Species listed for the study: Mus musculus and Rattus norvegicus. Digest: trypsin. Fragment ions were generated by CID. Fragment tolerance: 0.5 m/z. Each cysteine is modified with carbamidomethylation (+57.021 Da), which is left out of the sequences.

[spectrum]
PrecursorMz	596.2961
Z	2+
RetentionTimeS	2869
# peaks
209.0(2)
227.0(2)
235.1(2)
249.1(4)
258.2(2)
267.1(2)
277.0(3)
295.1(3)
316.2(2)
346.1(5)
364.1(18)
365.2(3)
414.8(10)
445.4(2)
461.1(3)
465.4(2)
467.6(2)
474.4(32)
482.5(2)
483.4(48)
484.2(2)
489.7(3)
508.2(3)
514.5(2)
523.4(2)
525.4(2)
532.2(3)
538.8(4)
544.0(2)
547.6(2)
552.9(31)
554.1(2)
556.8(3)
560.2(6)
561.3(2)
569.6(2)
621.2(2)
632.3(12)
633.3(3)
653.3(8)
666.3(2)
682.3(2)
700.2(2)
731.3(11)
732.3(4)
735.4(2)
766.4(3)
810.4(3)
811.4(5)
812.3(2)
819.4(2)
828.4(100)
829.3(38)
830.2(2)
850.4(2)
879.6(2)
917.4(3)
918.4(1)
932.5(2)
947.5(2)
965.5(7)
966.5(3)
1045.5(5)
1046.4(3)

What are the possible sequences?
PEHPVGNWQK
Conf.: 99%
Not ruled out: none

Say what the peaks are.
828.4: y7 | 483.4: y8++ | 829.3: y7 M+1 | 364.1: b3 | 632.3: y5 | 731.3: y6 | 414.8: y7++ | 965.5: y8 | 560.2: b5 | 346.1: b3-H2O | 1045.5: b9 | 811.4: y7-NH3 | 732.3: y6 M+1 | 1046.4: b9 M+1 | 633.3: y5 M+1 | 917.4: b8 | 966.5: y8 M+1 | 810.4: y7-H2O | 365.2: b3 M+1 | 561.3: b5 M+1 | 812.3: y7-NH3 M+1 | 918.4: b8 M+1